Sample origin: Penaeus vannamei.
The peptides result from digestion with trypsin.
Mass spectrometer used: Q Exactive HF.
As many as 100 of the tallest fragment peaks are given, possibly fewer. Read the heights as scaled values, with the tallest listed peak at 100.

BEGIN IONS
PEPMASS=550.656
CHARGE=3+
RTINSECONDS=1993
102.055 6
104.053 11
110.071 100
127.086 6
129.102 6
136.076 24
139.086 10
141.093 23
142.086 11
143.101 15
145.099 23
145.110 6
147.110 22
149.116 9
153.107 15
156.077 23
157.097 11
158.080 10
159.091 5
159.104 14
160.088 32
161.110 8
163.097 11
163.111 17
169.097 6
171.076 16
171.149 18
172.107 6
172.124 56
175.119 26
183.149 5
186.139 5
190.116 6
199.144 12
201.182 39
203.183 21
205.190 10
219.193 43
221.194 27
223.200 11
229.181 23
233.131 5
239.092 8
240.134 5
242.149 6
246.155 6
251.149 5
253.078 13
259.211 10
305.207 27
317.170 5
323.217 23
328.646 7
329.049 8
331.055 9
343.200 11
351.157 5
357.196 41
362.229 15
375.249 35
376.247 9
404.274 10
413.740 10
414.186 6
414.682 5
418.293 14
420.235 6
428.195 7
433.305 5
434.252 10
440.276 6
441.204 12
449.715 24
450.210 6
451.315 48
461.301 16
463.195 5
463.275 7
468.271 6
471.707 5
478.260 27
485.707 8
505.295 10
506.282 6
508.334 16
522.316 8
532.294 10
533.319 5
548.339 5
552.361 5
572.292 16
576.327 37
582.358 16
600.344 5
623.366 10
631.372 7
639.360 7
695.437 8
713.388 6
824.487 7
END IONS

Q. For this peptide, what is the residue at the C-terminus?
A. Lysine (K)

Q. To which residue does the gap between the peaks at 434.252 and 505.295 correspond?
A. Spacing 71.043 -> alanine (A), residue mass 71.037.

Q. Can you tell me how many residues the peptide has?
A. It has 9 residues.

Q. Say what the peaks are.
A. 102.055 (imm(E)); 104.053 (imm(M)); 110.071 (imm(H)); 357.196 (b4++); 413.740 (b5++); 433.305 (y1-H2O); 434.252 (b1); 451.315 (y1); 478.260 (b6++); 505.295 (b2); 548.339 (a3); 576.327 (b3); 582.358 (y2); 600.344 (y8-NH3++); 695.437 (y3); 713.388 (b4); 824.487 (y4)

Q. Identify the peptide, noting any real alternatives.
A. (itraq8)-EAAHLEIMK(itraq8)
Chance of being right: 99%
Alternatives: -

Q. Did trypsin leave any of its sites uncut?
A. It has none.

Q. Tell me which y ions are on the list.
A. y1, y2, y3 and y4.